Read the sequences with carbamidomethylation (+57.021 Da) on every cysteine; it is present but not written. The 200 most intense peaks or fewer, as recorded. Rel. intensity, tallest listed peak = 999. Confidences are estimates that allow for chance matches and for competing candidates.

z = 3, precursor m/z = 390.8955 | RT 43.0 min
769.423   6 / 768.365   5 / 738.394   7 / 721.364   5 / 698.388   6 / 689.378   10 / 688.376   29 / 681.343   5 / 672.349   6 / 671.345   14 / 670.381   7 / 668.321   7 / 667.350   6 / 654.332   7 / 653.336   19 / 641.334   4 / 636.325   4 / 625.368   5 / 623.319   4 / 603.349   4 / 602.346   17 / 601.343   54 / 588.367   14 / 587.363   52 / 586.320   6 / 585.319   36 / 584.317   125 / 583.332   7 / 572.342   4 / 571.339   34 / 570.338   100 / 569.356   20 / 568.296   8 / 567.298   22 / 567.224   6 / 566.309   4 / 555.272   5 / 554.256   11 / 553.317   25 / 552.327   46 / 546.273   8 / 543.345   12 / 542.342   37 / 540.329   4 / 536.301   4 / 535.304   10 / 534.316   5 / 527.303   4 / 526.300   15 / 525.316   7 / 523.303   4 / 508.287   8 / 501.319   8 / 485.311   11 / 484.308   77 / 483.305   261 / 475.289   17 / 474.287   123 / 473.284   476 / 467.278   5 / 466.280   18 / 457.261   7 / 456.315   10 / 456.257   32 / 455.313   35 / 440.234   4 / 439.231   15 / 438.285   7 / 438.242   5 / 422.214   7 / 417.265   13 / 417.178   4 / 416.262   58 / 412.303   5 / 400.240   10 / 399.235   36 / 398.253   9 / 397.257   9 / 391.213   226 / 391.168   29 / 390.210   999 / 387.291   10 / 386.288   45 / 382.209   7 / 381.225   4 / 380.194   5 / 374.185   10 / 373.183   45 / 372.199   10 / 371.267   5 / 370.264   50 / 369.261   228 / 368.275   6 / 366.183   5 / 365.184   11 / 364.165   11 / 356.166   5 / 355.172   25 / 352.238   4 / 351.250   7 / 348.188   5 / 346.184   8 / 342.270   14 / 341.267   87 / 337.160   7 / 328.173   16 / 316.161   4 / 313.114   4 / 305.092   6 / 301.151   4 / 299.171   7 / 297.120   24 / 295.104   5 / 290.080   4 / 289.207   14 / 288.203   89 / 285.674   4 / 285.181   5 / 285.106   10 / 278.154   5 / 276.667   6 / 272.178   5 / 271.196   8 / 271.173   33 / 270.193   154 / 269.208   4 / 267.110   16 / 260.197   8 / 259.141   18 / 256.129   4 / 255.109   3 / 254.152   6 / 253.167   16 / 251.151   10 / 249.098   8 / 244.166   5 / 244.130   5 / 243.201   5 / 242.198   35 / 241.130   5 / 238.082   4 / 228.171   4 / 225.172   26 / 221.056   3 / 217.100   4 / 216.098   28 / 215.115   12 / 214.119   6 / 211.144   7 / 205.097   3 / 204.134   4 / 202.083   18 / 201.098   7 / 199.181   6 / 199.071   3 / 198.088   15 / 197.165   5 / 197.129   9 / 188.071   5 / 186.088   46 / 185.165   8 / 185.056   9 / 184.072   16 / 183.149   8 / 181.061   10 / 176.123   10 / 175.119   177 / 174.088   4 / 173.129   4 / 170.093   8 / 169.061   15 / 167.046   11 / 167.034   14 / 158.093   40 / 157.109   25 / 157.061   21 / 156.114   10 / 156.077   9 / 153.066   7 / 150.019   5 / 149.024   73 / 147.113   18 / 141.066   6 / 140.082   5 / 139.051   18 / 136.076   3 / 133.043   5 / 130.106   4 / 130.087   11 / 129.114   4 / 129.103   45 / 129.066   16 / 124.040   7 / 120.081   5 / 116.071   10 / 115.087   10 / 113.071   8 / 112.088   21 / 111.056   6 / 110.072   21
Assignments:
112.088 → imm. R-NH3
129.114 → a1
157.109 → y1-H2O
158.093 → y1-NH3
174.088 → NS-CO internal
175.119 → y1
176.123 → y1 13C
184.072 → NS-H2O internal
186.088 → QG internal
198.088 → SQ-H2O internal
202.083 → NS internal
214.119 → VN internal
216.098 → SQ internal
217.100 → SQ internal 13C
242.198 → a2
243.201 → a2 13C
253.167 → b2-NH3
270.193 → b2
271.196 → b2 13C
276.667 → b5-H2O++
285.674 → b5++
288.203 → y2
289.207 → y2 13C
299.171 → GQL internal
301.151 → VNS internal
341.267 → a3
342.270 → a3 13C
351.250 → b3-H2O
352.238 → b3-NH3
369.261 → b3
370.264 → b3 13C
371.267 → b3 13C2
398.253 → y3-H2O
399.235 → y3-NH3
400.240 → y3-NH3 13C
416.262 → y3
417.265 → y3 13C
455.313 → a4
456.257 → y4-NH3
456.315 → a4 13C
457.261 → y4-NH3 13C
466.280 → b4-NH3
473.284 → y4
474.287 → y4 13C
475.289 → y4 13C2
483.305 → b4
484.308 → b4 13C
485.311 → b4 13C2
542.342 → a5
543.345 → a5 13C
552.327 → b5-H2O
570.338 → b5
571.339 → b5 13C
572.342 → b5 13C2
584.317 → y5-NH3
585.319 → y5-NH3 13C
586.320 → y5-NH3 13C2
601.343 → y5
602.346 → y5 13C
603.349 → y5 13C2
671.345 → y6-NH3
672.349 → y6-NH3 13C
688.376 → y6
689.378 → y6 13C
738.394 → b7-NH3
Rank 1: RLVNSQGQLR
Probability correct: 0.99
PTMs: none; Chemical formula: C48H87N19O15; Error: +1.5 ppm

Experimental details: The sample material stems from Homo sapiens. Sample details: strain: HEK293T; material: cells; method: Q Exactive, data-dependent MS/MS. The proteins underwent trypsin digestion. Fragmentation mode: HCD.